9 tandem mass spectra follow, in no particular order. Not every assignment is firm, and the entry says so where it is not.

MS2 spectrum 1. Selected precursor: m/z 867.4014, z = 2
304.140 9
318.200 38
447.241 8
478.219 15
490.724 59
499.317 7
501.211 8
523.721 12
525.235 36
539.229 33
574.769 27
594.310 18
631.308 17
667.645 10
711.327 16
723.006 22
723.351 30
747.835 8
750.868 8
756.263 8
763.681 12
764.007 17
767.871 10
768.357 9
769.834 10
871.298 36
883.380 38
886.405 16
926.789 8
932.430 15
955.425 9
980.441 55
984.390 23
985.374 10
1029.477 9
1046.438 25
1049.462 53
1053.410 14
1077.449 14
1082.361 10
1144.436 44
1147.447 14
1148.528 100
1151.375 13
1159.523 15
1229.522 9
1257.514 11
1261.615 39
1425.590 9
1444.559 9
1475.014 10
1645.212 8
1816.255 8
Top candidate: none found

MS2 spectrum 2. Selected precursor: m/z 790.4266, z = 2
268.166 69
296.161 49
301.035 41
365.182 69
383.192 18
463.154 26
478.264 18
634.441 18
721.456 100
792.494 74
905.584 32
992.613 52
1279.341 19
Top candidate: unknown

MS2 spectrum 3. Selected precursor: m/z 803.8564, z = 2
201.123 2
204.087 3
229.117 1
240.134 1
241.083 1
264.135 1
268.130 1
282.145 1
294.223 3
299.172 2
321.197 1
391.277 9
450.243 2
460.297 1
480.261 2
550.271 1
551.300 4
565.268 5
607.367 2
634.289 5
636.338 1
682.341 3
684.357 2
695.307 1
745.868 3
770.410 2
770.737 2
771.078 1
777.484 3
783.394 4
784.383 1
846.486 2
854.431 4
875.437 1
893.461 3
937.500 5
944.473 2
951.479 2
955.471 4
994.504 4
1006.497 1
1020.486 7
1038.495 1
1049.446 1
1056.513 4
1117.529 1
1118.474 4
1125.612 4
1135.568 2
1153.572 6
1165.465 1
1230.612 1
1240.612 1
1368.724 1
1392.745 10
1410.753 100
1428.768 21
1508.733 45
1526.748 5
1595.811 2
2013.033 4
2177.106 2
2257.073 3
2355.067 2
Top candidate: ASR[Label:13C(6)]EDS[Phospho]GLFS[Phospho]PIR[Label:13C(6)]
Confidence in the match: 0.90
Calculated mass: 1605.6992 Da
Protein's organism: Homo sapiens
Order not shown by the fragments: A1-R3, G7-F9, I12-R13
Peak labels:
201.123 2 none
204.087 3 none
229.117 1 none
240.134 1 none
241.083 1 none
264.135 1 none
268.130 1 none
282.145 1 none
294.223 3 y2
299.172 2 none
321.197 1 b3
391.277 9 y3
450.243 2 b4
460.297 1 y4-H3PO4
480.261 2 none
550.271 1 none
551.300 4 none
565.268 5 b5
607.367 2 y5-H3PO4
634.289 5 b6-H3PO4
636.338 1 none
682.341 3 none
684.357 2 none
695.307 1 none
745.868 3 none
770.410 2 none
770.737 2 none
771.078 1 none
777.484 3 y7-H3PO4
783.394 4 none
784.383 1 none
846.486 2 none
854.431 4 none
875.437 1 y7
893.461 3 none
937.500 5 none
944.473 2 y8-H3PO4
951.479 2 b9-H3PO4
955.471 4 none
994.504 4 none
1006.497 1 none
1020.486 7 none
1038.495 1 none
1049.446 1 b9
1056.513 4 none
1117.529 1 none
1118.474 4 b10-H3PO4
1125.612 4 none
1135.568 2 none
1153.572 6 none
1165.465 1 none
1230.612 1 none
1240.612 1 none
1368.724 1 none
1392.745 10 none
1410.753 100 none
1428.768 21 none
1508.733 45 none
1526.748 5 none
1595.811 2 none
2013.033 4 none
2177.106 2 none
2257.073 3 none
2355.067 2 none

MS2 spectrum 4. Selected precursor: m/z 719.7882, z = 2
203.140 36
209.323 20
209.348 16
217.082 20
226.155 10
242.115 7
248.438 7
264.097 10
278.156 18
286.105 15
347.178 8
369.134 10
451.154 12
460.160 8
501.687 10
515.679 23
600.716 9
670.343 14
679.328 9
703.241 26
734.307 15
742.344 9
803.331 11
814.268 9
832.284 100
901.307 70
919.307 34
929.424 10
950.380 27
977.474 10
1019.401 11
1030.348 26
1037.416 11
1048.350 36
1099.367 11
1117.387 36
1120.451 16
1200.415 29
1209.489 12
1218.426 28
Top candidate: R[Label:13C(6)]DS[Phospho]EEESESTAL
Confidence in the match: 0.99
Calculated mass: 1437.5604 Da
Protein's organism: Homo sapiens
Order not shown by the fragments: R1-D2, S3-E5, S9-T10, A11-L12
Peak labels:
203.140 36 y2
209.323 20 none
209.348 16 none
217.082 20 int ES
226.155 10 none
242.115 7 none
248.438 7 none
264.097 10 none
278.156 18 b2
286.105 15 none
347.178 8 b3-H3PO4
369.134 10 none
451.154 12 b7-H2O++
460.160 8 b7++
501.687 10 none
515.679 23 b8-H2O++
600.716 9 none
670.343 14 none
679.328 9 none
703.241 26 b5
734.307 15 b6-H3PO4
742.344 9 none
803.331 11 none
814.268 9 b6-H2O
832.284 100 b6
901.307 70 b7-H2O
919.307 34 b7
929.424 10 none
950.380 27 b8-H3PO4
977.474 10 none
1019.401 11 none
1030.348 26 b8-H2O
1037.416 11 b9-H3PO4
1048.350 36 b8
1099.367 11 none
1117.387 36 b9-H2O
1120.451 16 none
1200.415 29 none
1209.489 12 b11-H3PO4
1218.426 28 b10-H2O

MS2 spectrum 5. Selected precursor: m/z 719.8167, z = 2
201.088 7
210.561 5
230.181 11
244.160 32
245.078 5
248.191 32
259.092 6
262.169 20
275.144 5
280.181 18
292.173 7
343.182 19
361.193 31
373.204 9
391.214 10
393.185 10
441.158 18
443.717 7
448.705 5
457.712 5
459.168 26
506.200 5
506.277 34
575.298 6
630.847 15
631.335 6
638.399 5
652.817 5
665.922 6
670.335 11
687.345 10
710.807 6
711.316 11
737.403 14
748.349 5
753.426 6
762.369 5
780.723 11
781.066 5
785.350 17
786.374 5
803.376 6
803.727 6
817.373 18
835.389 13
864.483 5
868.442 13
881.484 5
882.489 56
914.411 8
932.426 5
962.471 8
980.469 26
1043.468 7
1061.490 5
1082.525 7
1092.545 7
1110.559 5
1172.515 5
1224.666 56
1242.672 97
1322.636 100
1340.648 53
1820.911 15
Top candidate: ER[Label:13C(6)]S[Phospho]PPLS[Phospho]PEEK[Label:2H(4)]
Confidence in the match: 0.99
Calculated mass: 1437.6187 Da
Protein's organism: Homo sapiens
Order not shown by the fragments: E1-R2, L6-S7, P8-E9, E10-K11
Peak labels:
201.088 7 none
210.561 5 none
230.181 11 none
244.160 32 none
245.078 5 none
248.191 32 none
259.092 6 none
262.169 20 y2-H2O
275.144 5 b2-NH3
280.181 18 y2
292.173 7 b2
343.182 19 none
361.193 31 b3-H3PO4
373.204 9 none
391.214 10 y3-H2O
393.185 10 none
441.158 18 b3-H2O
443.717 7 none
448.705 5 none
457.712 5 none
459.168 26 b3
506.200 5 none
506.277 34 y4
575.298 6 y5-H3PO4
630.847 15 none
631.335 6 none
638.399 5 none
652.817 5 none
665.922 6 none
670.335 11 none
687.345 10 none
710.807 6 prec-H2O++
711.316 11 prec-NH3++
737.403 14 none
748.349 5 b6-H2O
753.426 6 none
762.369 5 none
780.723 11 none
781.066 5 none
785.350 17 none
786.374 5 y6
803.376 6 none
803.727 6 none
817.373 18 none
835.389 13 b7-H3PO4
864.483 5 none
868.442 13 none
881.484 5 none
882.489 56 y8-H3PO4
914.411 8 none
932.426 5 b8-H3PO4
962.471 8 y8-H2O
980.469 26 y8
1043.468 7 none
1061.490 5 b9-H3PO4
1082.525 7 none
1092.545 7 none
1110.559 5 none
1172.515 5 none
1224.666 56 none
1242.672 97 none
1322.636 100 none
1340.648 53 none
1820.911 15 none

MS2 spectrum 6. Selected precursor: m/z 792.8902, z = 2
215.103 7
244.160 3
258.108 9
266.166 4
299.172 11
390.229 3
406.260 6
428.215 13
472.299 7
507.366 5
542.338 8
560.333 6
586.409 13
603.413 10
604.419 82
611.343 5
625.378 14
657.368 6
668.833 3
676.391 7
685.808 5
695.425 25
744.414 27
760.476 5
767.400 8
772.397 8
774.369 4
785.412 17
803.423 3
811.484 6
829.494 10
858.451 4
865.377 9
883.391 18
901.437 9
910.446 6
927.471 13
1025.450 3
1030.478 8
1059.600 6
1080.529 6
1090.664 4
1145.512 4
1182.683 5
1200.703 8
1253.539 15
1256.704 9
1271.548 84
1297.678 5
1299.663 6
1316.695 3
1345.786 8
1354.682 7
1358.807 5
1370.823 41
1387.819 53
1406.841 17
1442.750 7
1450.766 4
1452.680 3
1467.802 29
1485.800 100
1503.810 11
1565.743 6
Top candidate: AVQEK[Label:2H(4)]S[Phospho]SS[Phospho]PPPR[Label:13C(6)]K[Label:2H(4)]
Confidence in the match: 0.95
Lower-ranked matches: AVQEK[Label:2H(4)]S[Phospho]S[Phospho]SPPPR[Label:13C(6)]K[Label:2H(4)] (0.05)
These differ only in where the modification sits.
Calculated mass: 1583.7657 Da
Protein's organism: Homo sapiens
Order not shown by the fragments: A1-Q3, S7-S8, P10-K13
Peak labels for the first candidate:
215.103 7 none
244.160 3 none
258.108 9 none
266.166 4 none
299.172 11 b3
390.229 3 int QEK[Label:2H(4)]
406.260 6 none
428.215 13 b4
472.299 7 none
507.366 5 y4
542.338 8 none
560.333 6 b5
586.409 13 none
603.413 10 none
604.419 82 y5
611.343 5 none
625.378 14 none
657.368 6 none
668.833 3 b12-H3PO4++
676.391 7 none
685.808 5 none
695.425 25 none
744.414 27 none
760.476 5 y7-H3PO4
767.400 8 none
772.397 8 none
774.369 4 none
785.412 17 none
803.423 3 none
811.484 6 none
829.494 10 none
858.451 4 y7
865.377 9 none
883.391 18 b8-H3PO4
901.437 9 none
910.446 6 none
927.471 13 y8-H3PO4
1025.450 3 y8
1030.478 8 none
1059.600 6 y9-H3PO4
1080.529 6 none
1090.664 4 none
1145.512 4 none
1182.683 5 none
1200.703 8 none
1253.539 15 none
1256.704 9 none
1271.548 84 none
1297.678 5 none
1299.663 6 none
1316.695 3 y11-H3PO4
1345.786 8 none
1354.682 7 none
1358.807 5 none
1370.823 41 none
1387.819 53 none
1406.841 17 none
1442.750 7 none
1450.766 4 none
1452.680 3 none
1467.802 29 none
1485.800 100 none
1503.810 11 none
1565.743 6 none

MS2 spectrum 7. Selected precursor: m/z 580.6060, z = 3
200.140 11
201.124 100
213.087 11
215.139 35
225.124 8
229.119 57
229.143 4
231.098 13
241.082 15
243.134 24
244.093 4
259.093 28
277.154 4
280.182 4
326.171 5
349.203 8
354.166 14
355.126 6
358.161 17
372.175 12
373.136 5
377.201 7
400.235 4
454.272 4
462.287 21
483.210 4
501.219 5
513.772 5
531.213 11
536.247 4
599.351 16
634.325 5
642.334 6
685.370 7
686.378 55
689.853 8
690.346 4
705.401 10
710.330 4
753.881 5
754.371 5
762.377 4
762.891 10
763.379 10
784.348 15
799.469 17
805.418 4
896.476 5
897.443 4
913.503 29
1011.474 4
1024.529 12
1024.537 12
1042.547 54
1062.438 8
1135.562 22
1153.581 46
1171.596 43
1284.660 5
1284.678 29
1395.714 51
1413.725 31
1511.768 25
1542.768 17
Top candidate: VEELEENISHLS[Phospho]EK[Label:2H(4)]
Confidence in the match: 0.98
Calculated mass: 1738.7964 Da
Protein's organism: Homo sapiens
Order not shown by the fragments: V1-E2, L4-E6, S9-S12, E13-K14
Peak labels:
200.140 11 none
201.124 100 a2
213.087 11 none
215.139 35 int EL-CO
225.124 8 int EL-H2O
229.119 57 b2
229.143 4 none
231.098 13 int EE-CO
241.082 15 int EE-H2O
243.134 24 int EL
244.093 4 int EN
259.093 28 int EE
277.154 4 none
280.182 4 y2
326.171 5 none
349.203 8 y3-H3PO4
354.166 14 int EEL-H2O
355.126 6 int EEN-H2O
358.161 17 b3
372.175 12 int EEL
373.136 5 int EEN
377.201 7 none
400.235 4 y7-H3PO4++
454.272 4 none
462.287 21 y4-H3PO4
483.210 4 none
501.219 5 int EELE
513.772 5 none
531.213 11 none
536.247 4 none
599.351 16 y5-H3PO4
634.325 5 none
642.334 6 none
685.370 7 none
686.378 55 y6-H3PO4
689.853 8 none
690.346 4 none
705.401 10 none
710.330 4 none
753.881 5 none
754.371 5 none
762.377 4 none
762.891 10 none
763.379 10 none
784.348 15 y6
799.469 17 y7-H3PO4
805.418 4 none
896.476 5 none
897.443 4 y7
913.503 29 y8-H3PO4
1011.474 4 y8
1024.529 12 none
1024.537 12 none
1042.547 54 y9-H3PO4
1062.438 8 none
1135.562 22 none
1153.581 46 none
1171.596 43 y10-H3PO4
1284.660 5 none
1284.678 29 y11-H3PO4
1395.714 51 none
1413.725 31 y12-H3PO4
1511.768 25 none
1542.768 17 y13-H3PO4

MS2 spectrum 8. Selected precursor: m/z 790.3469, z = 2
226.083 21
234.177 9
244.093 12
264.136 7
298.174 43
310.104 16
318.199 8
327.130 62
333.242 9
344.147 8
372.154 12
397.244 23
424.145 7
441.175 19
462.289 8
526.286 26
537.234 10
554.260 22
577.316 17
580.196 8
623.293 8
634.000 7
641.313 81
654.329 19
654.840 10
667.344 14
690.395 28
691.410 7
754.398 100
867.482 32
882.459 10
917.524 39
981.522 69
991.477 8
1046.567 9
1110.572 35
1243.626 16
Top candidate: SSS[Phospho]QENLLDEVM[Oxidation]K[Label:2H(4)]
Confidence in the match: 0.90
Lower-ranked matches: SS[Phospho]SQENLLDEVM[Oxidation]K[Label:2H(4)] (0.05)
These differ only in where the modification sits.
Calculated mass: 1578.6786 Da
Protein's organism: Homo sapiens
Order not shown by the fragments: S1-Q4, M12-K13
Peak labels for the first candidate:
226.083 21 none
234.177 9 y2-CH4SO
244.093 12 b3-H3PO4
264.136 7 none
298.174 43 y2
310.104 16 none
318.199 8 none
327.130 62 none
333.242 9 y3-CH4SO
344.147 8 int DEV
372.154 12 b4-H3PO4
397.244 23 y3
424.145 7 none
441.175 19 none
462.289 8 y4-CH4SO
526.286 26 y4
537.234 10 none
554.260 22 none
577.316 17 y5-CH4SO
580.196 8 none
623.293 8 none
634.000 7 none
641.313 81 y5
654.329 19 y11-H3PO4++
654.840 10 none
667.344 14 none
690.395 28 y6-CH4SO
691.410 7 none
754.398 100 y6
867.482 32 y7
882.459 10 none
917.524 39 y8-CH4SO
981.522 69 y8
991.477 8 none
1046.567 9 y9-CH4SO
1110.572 35 y9
1243.626 16 none

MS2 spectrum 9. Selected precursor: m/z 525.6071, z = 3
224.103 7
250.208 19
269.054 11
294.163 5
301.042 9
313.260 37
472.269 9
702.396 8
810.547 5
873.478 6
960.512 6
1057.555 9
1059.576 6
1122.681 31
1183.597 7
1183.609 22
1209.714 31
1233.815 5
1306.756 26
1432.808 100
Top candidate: TS[Phospho]PSPIR[Label:13C(6)]IEEEVK[Label:2H(4)]
Confidence in the match: 0.60
Lower-ranked matches: T[Phospho]SPSPIR[Label:13C(6)]IEEEVK[Label:2H(4)] (0.10)
These differ only in where the modification sits.
Peak labels for the first candidate:
224.103 7 none
250.208 19 y2
269.054 11 b2
294.163 5 none
301.042 9 none
313.260 37 none
472.269 9 none
702.396 8 none
810.547 5 none
873.478 6 none
960.512 6 none
1057.555 9 none
1059.576 6 none
1122.681 31 y9
1183.597 7 none
1183.609 22 none
1209.714 31 y10
1233.815 5 none
1306.756 26 y11
1432.808 100 none

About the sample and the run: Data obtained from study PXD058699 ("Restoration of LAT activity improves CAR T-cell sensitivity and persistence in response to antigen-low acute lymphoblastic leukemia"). The sample analysed here came from Homo sapiens. Peptides were produced with trypsin as the protease. MS/MS acquired on Q Exactive HF-X. Note that fragments of known charge are reported as if singly charged.